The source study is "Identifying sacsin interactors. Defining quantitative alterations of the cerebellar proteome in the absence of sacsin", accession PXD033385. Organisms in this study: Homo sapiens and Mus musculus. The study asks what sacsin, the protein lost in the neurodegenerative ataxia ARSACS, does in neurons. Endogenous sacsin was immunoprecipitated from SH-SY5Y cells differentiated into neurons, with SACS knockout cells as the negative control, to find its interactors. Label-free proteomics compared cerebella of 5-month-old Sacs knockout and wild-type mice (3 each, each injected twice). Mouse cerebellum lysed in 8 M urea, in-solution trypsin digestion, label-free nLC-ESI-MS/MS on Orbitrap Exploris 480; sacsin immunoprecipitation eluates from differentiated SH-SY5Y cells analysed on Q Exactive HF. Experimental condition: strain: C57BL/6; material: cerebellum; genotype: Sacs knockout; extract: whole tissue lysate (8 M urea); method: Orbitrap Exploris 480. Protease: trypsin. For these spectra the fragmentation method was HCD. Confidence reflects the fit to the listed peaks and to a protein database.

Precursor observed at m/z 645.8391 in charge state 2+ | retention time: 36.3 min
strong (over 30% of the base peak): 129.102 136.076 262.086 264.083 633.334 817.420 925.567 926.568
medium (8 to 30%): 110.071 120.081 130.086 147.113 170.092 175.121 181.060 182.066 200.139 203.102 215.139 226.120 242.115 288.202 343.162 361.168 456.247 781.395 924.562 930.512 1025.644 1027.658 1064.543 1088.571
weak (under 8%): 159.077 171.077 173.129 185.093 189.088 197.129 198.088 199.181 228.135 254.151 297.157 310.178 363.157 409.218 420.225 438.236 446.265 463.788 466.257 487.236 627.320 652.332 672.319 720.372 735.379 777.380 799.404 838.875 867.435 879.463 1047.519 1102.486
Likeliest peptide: TTGTLPSPQNFK (almost certain, 99%)
Error: +1.6 ppm | Matched intensity: 36% | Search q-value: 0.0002 | Protein match: MAGUK p55 subfamily member 3 (Mpp3, O88910) | Residues: 301-312 | Measured neutral mass: 1289.664 Da
Matched peaks: imm. F at 120.081, y1-H2O at 129.102, y1-NH3 at 130.086, y1 at 147.113, b2-H2O at 185.093, b2 at 203.102, b3-H2O at 242.115, b4-H2O at 343.162, b4 at 361.168, y7++ at 409.218, b5-H2O at 456.247, y5 at 633.334, y6 at 720.372, y7-H2O at 799.404, y7 at 817.420, y8 at 930.512, y10 at 1088.571